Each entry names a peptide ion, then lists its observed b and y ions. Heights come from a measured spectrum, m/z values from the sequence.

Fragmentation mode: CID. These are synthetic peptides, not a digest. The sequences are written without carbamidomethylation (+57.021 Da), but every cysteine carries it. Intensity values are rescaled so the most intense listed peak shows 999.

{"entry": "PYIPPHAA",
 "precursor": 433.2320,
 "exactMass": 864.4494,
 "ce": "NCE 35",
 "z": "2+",
 "peaks": {"161.09": [30, "y2"], "261.12": [589, "b2"], "298.15": [20, "y3"], "353.19": [320, "b6(2+)"], "374.21": [529, "b3"], "384.71": [20, "y7(2+)"], "388.71": [709, "b7(2+)"], "395.20": [50, "y4"], "471.26": [10, "b4"], "492.26": [999, "y5"], "568.31": [30, "b5"], "605.34": [480, "y6"], "705.37": [40, "b6"], "768.40": [40, "y7"], "776.41": [20, "b7"]}}

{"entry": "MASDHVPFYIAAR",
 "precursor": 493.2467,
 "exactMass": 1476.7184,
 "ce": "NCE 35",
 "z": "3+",
 "peaks": {"175.12": [50, "y1"], "215.64": [110, "y4(2+)"], "246.16": [100, "y2"], "271.61": [40, "b5(2+)"], "290.12": [20, "b3"], "297.17": [190, "y5(2+)"], "317.19": [569, "y3"], "321.14": [170, "b6(2+)"], "369.67": [100, "b7(2+)"], "405.14": [20, "b4"], "419.23": [999, "y7(2+)"], "430.28": [649, "y4"], "443.20": [360, "b8(2+)"], "468.77": [110, "y8(2+)"], "524.73": [689, "b9(2+)"], "537.30": [20, "y9(2+)"], "542.20": [150, "b5"], "581.27": [420, "b10(2+)"], "593.34": [450, "y5"], "594.81": [180, "y10(2+)"], "616.79": [140, "b11(2+)"], "638.33": [50, "y11(2+)"], "641.27": [500, "b6"], "652.31": [30, "b12(2+)"], "673.85": [60, "y12(2+)"], "738.32": [10, "b7"], "740.41": [70, "y6"], "837.46": [270, "y7"], "885.39": [210, "b8"], "1048.46": [130, "b9"]}}

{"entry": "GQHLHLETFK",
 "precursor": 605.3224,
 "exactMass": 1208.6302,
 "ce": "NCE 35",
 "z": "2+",
 "peaks": {"186.09": [20, "b2"], "287.15": [30, "b5(2+)"], "294.18": [81, "y2"], "323.15": [262, "b3"], "343.69": [10, "b6(2+)"], "395.23": [222, "y3"], "408.21": [131, "b7(2+)"], "436.23": [242, "b4"], "444.25": [30, "y7(2+)"], "458.74": [40, "b8(2+)"], "512.78": [939, "y8(2+)"], "524.27": [242, "y4"], "532.27": [61, "b9(2+)"], "573.29": [212, "b5"], "576.81": [494, "y9(2+)"], "637.36": [282, "y5"], "686.37": [182, "b6"], "774.41": [999, "y6"], "815.42": [272, "b7"], "887.50": [555, "y7"], "916.46": [91, "b8"], "1024.56": [242, "y8"], "1063.53": [151, "b9"]}}

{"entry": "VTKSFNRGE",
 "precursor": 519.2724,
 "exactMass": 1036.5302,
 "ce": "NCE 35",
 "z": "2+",
 "peaks": {"201.12": [50, "b2"], "205.08": [20, "y2"], "311.65": [30, "y5(2+)"], "329.22": [40, "b3"], "361.18": [10, "y3"], "416.25": [120, "b4"], "417.24": [30, "b7(2+)"], "419.21": [999, "y7(2+)"], "445.75": [30, "b8(2+)"], "469.74": [360, "y8(2+)"], "475.23": [170, "y4"], "563.32": [10, "b5"], "622.29": [290, "y5"], "677.36": [30, "b6"], "709.33": [999, "y6"], "833.46": [10, "b7"], "837.42": [220, "y7"], "890.48": [10, "b8"]}}

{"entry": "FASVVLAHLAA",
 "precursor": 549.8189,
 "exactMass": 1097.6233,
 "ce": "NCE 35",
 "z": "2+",
 "peaks": {"219.11": [30, "b2"], "306.14": [10, "b3"], "397.25": [60, "y8(2+)"], "405.21": [20, "b4"], "411.24": [40, "y4"], "413.23": [40, "b8(2+)"], "469.78": [230, "b9(2+)"], "476.28": [60, "y10(2+)"], "482.27": [70, "y5"], "504.28": [40, "b5"], "505.30": [999, "b10(2+)"], "595.36": [60, "y6"], "617.37": [40, "b6"], "688.40": [30, "b7"], "694.42": [100, "y7"], "793.49": [10, "y8"], "825.46": [70, "b8"], "880.53": [80, "y9"], "938.55": [90, "b9"], "1009.58": [30, "b10"]}}

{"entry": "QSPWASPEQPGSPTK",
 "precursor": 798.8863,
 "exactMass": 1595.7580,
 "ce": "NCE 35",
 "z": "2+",
 "peaks": {"345.21": [80, "y3"], "432.25": [20, "y4"], "499.23": [10, "b4"], "570.27": [70, "b5"], "586.32": [400, "y6"], "657.30": [90, "b6"], "691.34": [999, "y13(2+)"], "714.38": [40, "y7"], "734.86": [40, "y14(2+)"], "883.39": [30, "b8"], "940.47": [649, "y9"], "1011.45": [110, "b9"], "1027.51": [450, "y10"], "1098.54": [140, "y11"], "1252.56": [50, "b12"], "1284.62": [20, "y12"], "1381.67": [90, "y13"]}}